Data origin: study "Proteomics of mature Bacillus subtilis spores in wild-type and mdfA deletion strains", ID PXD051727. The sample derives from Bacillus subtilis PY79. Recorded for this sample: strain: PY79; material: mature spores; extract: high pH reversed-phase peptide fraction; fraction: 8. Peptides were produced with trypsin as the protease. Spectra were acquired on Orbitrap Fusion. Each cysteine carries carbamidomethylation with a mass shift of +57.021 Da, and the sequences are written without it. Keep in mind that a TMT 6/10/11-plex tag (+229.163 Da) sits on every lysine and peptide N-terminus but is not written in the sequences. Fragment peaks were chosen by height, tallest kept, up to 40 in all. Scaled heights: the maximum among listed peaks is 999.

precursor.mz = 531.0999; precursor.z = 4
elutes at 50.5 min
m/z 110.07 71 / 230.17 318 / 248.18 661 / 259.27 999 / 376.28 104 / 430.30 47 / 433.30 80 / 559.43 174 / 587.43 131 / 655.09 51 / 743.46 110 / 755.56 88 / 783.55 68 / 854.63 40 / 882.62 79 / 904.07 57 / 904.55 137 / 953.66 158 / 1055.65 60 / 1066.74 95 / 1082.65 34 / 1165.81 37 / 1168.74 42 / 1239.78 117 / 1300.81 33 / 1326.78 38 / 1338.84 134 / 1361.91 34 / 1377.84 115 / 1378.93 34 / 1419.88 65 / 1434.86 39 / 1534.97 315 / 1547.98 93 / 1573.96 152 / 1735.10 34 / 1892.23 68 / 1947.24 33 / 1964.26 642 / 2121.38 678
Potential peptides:
- KPVVAIVGRPNVGK, probability 99%
PTMs: only the fixed ones
Formula: C89[13C]12H176N23[15N]3O22
Calculated mass: 2120.3766 Da
Precursor error: -2.9 ppm
Bonds covered: 9 of 13
Source protein: GTPase Der (der, P50743)
Residues: 3-16
Species: Bacillus subtilis
Annotated peaks: 2121.38 precursor, 230.17 intact tag, 1534.97 y13, 559.43 a1, 953.66 b5, 1338.84 y11, 587.43 b1, 1239.78 y10, 743.46 y5, 376.28 y1, 1066.74 b6, 755.56 a3, 433.30 y2, 882.62 b4, 783.55 b3, 1055.65 y8, 1168.74 y9, 854.63 a4, 1165.81 b7, 1378.93 b9, 1361.91 b9-NH3